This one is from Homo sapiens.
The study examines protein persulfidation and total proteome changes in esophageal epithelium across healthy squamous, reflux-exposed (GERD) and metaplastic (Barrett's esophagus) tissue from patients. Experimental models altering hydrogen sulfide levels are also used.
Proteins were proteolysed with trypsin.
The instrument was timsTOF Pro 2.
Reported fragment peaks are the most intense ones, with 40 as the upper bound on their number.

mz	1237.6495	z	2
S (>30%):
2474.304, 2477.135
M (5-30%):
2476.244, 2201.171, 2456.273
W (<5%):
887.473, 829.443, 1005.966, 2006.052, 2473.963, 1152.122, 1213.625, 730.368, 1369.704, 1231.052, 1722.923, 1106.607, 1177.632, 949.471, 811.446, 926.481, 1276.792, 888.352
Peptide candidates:
- ATTPVIM[Oxidation]VGPGTGVAPFIGFIQER (confidence 60%)
Neutral mass: 2473.284 Da
Identified fragments: y9 at 1106.607, y10 at 1177.632, y21 at 2201.171, b7 at 730.368, b8 at 829.443, b8-H2O at 811.446, precursor at 2474.304